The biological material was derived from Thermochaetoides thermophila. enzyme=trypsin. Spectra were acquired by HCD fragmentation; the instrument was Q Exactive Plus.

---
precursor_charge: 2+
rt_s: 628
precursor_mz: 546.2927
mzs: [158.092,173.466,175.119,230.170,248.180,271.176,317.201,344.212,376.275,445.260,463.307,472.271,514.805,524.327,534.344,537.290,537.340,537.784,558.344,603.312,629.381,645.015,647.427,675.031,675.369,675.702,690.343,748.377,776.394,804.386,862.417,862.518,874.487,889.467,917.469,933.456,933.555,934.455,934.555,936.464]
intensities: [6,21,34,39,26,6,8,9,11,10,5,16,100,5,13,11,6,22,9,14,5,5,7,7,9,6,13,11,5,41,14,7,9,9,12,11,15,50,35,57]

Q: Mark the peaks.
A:
m/z 175.12: y1 +R
m/z 748.38: y6
m/z 344.21: b1 +(tmt)-N
m/z 472.27: b2 +Q
m/z 603.31: b3 +M
m/z 690.34: b4 +S
m/z 804.39: b5 +N
m/z 917.47: b6 +L
m/z 158.09: y1-NH3
m/z 271.18: y2-NH3
m/z 776.39: a5
m/z 537.29: parent-H2O++
m/z 537.78: parent-NH3++
m/z 230.17: cleaved tag

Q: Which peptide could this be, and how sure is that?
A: (tmt)-NQMSNLR (prob. 99%)

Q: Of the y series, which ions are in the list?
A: y1 and y6.

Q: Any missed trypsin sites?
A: No missed cleavages.

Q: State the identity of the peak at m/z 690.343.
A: The ion at m/z 690.343 is b4, corresponding to the first 4 residues (NQMS), charge 1+.